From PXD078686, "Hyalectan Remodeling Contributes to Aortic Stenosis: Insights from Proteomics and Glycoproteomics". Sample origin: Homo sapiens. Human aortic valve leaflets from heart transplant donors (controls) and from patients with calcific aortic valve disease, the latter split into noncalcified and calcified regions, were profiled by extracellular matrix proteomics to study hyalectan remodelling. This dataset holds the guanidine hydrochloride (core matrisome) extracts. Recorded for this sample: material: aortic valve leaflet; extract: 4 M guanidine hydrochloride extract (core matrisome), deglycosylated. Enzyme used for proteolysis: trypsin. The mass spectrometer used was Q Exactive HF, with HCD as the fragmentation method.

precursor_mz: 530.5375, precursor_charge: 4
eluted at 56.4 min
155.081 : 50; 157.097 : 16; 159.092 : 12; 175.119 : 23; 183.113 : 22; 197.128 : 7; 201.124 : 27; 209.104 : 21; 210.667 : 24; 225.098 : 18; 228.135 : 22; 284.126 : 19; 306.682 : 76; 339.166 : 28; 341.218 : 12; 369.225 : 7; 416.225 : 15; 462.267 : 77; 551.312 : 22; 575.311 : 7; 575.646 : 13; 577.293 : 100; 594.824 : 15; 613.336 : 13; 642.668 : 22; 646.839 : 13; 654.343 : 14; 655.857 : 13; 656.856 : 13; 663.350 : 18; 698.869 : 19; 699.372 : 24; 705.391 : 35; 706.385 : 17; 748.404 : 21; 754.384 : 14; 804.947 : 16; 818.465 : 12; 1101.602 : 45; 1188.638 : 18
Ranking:
1. GPEVQLVAHSPWLKDSLSR [confident, 99%]
Formula: C95H151N27O28; Error: -0.6 ppm; Share of listed intensity explained: 71%; Cleavages seen: 13 of 18; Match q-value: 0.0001; Order taken from the database: G1-P2, V4-Q5, P11-W12, S16-S18
Ions assigned:
y1: 175.119
y4: 462.267
y5: 577.293
y6: 705.391
y7: 818.465
y9: 1101.602
y9++: 551.312
y10: 1188.638
y10++: 594.824
y11++: 663.350
y12++: 698.869
y13++: 748.404
y14++: 804.947
b2: 155.081
b3: 284.126
y11-H2O++: 654.343
b7-NH3: 706.385
b13-NH3++: 699.372
internal SL-H2O: 183.113
internal SL: 201.124
internal AH: 209.104
internal HS: 225.098
internal VQ: 228.135
internal VQL: 341.218
immonium W: 159.092